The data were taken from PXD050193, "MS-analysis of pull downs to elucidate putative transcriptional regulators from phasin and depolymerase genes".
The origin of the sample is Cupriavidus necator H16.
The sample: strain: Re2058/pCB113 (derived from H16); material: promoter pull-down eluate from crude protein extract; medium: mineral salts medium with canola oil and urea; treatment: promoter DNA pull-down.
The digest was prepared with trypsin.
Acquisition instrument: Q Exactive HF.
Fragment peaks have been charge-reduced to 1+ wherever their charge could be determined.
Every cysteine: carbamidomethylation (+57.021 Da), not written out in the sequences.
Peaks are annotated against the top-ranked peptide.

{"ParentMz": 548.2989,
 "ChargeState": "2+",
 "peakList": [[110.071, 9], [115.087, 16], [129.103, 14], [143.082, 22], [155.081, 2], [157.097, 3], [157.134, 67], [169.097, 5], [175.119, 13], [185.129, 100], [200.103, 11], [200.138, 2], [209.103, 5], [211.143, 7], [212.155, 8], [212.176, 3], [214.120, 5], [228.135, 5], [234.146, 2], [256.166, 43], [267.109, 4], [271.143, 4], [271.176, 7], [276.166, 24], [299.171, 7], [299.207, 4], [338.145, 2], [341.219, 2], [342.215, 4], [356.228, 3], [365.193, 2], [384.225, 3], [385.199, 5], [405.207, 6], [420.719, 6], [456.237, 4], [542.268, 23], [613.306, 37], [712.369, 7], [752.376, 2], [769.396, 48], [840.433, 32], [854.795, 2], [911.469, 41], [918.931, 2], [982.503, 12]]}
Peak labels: 175.119 y1 +R, 276.166 y2 +T, 405.207 y3 +E, 542.268 y4 +H, 613.306 y5 +A, 712.369 y6 +V, 769.396 y7 +G, 385.199 y7^2, 840.433 y8 +A, 420.719 y8^2, 911.469 y9 +A, 456.237 y9^2, 982.503 y10 +A, 185.129 b2 +LA, 256.166 b3 +A, 384.225 b5 +AG, 752.376 y7-NH3, 157.134 a2, 356.228 a5, 115.087 int AA-CO, 129.103 int GV-CO, 143.082 int AA, 157.097 int GV, 200.103 int AAG, 209.103 int AH, 214.120 int AAA, 228.135 int AGV, 267.109 int HE, 299.171 int AAGV, 338.145 int AHE, 365.193 int GVAH, 110.071 immonium H
Ranking:
1. LAAAGVAHETR (prob. 99%)
Modifications: none; Chemical formula: C46H78N16O15; Monoisotopic mass: 1094.5833 Da; Taxon: Cupriavidus necator; Precursor neutral mass: 1094.583 Da; Residues whose order the peaks leave open: none